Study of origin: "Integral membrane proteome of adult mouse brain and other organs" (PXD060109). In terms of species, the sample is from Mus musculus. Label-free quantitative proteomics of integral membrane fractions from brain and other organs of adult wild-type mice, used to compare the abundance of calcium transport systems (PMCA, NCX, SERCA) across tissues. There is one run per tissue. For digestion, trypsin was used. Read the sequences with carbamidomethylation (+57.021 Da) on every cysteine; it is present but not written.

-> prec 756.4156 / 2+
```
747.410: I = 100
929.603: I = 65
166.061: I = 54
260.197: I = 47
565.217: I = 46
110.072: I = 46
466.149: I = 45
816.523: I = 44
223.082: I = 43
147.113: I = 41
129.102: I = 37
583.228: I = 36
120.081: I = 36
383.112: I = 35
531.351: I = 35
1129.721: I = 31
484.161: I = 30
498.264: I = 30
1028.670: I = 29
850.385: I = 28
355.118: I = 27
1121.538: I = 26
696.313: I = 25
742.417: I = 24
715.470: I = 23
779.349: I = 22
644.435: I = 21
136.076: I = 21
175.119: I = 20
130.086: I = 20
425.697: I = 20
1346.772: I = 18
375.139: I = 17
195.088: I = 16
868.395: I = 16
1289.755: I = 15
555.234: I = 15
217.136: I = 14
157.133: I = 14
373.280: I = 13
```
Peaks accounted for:
147.113 y1
260.197 y2
373.280 y3
531.351 y5
644.435 y6
715.470 y7
816.523 y8
929.603 y9
1028.670 y10
1129.721 y11
1289.755 y12
1346.772 y13
166.061 b1
223.082 b2
383.112 b3
484.161 b4
583.228 b5
696.313 b6
868.395 b8
129.102 y1-H2O
130.086 y1-NH3
466.149 b4-H2O
565.217 b5-H2O
779.349 b7-H2O
850.385 b8-H2O
425.697 b8-H2O 2+
1121.538 b11-H2O
195.088 a2
355.118 a3
555.234 a5
747.410 prec-H2O 2+
110.072 immonium H
Best hit: [Formyl]-HGCTVLTALGTILK
Estimated probability: 90%
PTMs: formylation on the N-terminus; Mass error: -0.7 ppm; Matched intensity: 86%; Bonds covered: 12 of 13; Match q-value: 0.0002; From protein: Myoglobin (Mb, P04247); Taxon: Mus musculus; Measured neutral mass: 1510.817 Da; Order taken from the database: G10-T11